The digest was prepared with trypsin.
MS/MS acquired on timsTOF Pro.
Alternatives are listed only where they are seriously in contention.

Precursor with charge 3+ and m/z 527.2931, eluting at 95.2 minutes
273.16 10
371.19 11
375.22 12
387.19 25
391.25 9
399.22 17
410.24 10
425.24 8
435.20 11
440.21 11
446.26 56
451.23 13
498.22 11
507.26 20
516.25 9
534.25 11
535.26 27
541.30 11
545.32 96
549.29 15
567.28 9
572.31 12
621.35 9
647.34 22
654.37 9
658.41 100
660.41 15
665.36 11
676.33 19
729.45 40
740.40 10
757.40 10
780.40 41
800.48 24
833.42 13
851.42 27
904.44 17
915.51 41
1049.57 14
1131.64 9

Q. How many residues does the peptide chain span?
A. The peptide has 15 residues.

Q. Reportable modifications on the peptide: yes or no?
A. No, none.

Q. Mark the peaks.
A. 375.22 y3; 446.26 y4; 545.32 y5; 273.16 y5^2; 658.41 y6; 729.45 y7; 800.48 y8; 915.51 y9; 451.23 b4; 665.36 b6; 780.40 b7; 851.42 b8; 647.34 b6-18; 833.42 b8-18; 904.44 b9-18; 371.19 int(LDAA); 399.22 int(VALD)

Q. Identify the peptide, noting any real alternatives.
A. VFFGTLDAAIVALDK
Certainty: confident

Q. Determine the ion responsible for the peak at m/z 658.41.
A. mz=658.41; ion=y6; description=the last 6 residues (IVALDK), charge 1+

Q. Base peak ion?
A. m/z 658.41: y6, the last 6 residues (IVALDK), charge 1+.